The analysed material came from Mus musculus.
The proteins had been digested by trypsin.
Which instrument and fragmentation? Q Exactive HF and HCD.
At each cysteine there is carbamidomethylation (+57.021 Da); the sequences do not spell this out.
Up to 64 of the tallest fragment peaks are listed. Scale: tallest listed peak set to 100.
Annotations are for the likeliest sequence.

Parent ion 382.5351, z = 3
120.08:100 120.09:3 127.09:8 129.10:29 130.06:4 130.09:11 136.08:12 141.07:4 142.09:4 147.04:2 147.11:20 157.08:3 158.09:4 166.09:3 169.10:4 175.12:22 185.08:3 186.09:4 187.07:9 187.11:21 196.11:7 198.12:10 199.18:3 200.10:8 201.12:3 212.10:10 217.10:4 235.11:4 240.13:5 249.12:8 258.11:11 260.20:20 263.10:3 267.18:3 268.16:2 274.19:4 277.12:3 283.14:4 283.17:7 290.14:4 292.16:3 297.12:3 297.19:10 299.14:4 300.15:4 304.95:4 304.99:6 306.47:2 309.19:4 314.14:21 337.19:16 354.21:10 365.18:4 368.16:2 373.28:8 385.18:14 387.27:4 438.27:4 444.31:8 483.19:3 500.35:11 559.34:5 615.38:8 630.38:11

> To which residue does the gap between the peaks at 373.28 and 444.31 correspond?
Subtraction gives 71.03, which matches the residue mass of alanine (A) (71.04).

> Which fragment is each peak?
mz,ion
129.10,y(1)-H2O
130.09,y(1)-NH3
147.11,y(1)
158.09,a(2)
186.09,b(2)
258.11,internal-ADA
260.20,y(2)
297.12,b(3)-NH3
300.15,internal-DAL
314.14,b(3)
368.16,b(4)-NH3
373.28,y(3)
385.18,b(4)
444.31,y(4)
559.34,y(5)
630.38,y(6)

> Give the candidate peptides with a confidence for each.
NAQAMADALLK (very high)